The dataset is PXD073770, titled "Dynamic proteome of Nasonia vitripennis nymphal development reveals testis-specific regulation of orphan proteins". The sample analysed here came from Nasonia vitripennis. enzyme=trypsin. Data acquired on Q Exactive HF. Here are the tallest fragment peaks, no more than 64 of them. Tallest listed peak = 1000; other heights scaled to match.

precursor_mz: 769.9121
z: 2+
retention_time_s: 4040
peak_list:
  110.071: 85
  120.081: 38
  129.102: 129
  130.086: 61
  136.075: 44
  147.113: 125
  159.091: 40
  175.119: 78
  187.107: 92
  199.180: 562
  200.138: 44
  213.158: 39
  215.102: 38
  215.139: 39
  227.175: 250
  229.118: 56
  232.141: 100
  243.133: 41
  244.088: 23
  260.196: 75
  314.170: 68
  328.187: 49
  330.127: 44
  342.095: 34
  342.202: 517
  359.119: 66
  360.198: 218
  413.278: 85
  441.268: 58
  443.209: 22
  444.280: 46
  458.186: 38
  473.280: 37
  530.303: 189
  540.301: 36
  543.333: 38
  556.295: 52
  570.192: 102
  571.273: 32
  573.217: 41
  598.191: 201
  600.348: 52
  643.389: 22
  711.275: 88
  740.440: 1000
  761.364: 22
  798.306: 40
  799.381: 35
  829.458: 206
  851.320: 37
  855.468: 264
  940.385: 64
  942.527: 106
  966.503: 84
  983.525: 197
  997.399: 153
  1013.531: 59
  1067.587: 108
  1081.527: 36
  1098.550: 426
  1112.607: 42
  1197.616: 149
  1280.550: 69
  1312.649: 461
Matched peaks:
175.119 → y1 +R
232.141 → y2 +G
360.198 → y3 +Q
473.280 → y4 +I
530.303 → y5 +G
643.389 → y6 +L
740.440 → y7 +P
855.468 → y8 +D
983.525 → y9 +Q
1098.550 → y10 +D
1197.616 → y11 +V
1312.649 → y12 +D
227.175 → b2 +II
342.202 → b3 +D
441.268 → b4 +V
556.295 → b5 +D
799.381 → b7 +QD
966.503 → y9-NH3
1081.527 → y10-NH3
199.180 → a2
413.278 → a4
187.107 → internal DV-CO
215.102 → internal DV
229.118 → internal ID
328.187 → internal IDV
330.127 → internal DVD
359.119 → internal DQD
458.186 → internal DVDQ
Best hit: IIDVDQDPLGIQGR (firm)
Molecular formula: C66H111N19O23
Monoisotopic mass: 1537.8100 Da
Mass error: -0.2 ppm
Explained intensity: 68%
Bonds covered: 12 of 13
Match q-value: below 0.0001
Protein match: Alpha-galactosidase (100117222, A0A7M7LJT6)
Neutral mass: 1537.810 Da